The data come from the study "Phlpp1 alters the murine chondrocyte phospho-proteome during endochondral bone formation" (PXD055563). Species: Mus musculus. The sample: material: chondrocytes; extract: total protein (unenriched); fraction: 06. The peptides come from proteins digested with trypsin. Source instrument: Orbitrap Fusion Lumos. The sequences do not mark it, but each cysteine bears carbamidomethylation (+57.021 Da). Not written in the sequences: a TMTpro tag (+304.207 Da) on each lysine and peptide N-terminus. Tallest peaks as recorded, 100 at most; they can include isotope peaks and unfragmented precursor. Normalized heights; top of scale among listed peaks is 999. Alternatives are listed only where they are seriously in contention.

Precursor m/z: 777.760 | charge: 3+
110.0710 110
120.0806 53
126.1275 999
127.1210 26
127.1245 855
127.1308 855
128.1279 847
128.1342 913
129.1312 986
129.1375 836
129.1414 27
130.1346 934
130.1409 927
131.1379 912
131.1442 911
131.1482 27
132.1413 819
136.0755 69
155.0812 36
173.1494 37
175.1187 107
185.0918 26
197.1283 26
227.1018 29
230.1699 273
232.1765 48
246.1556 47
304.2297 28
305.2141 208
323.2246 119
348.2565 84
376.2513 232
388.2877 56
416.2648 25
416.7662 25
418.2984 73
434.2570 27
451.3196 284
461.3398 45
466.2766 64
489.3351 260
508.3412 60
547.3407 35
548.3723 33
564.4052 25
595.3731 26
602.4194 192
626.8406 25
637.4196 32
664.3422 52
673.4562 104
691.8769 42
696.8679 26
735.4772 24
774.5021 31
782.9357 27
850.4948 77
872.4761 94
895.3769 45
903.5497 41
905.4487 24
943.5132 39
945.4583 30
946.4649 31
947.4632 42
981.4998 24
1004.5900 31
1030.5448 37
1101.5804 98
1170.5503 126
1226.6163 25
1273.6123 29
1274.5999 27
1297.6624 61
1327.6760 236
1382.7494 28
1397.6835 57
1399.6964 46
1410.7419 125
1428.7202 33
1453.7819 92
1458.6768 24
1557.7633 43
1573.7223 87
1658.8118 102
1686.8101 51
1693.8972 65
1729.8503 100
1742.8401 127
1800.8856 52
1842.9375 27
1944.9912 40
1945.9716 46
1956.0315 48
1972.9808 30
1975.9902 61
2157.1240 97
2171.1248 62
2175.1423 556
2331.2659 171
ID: unidentified
Observed mass: 2330.258 Da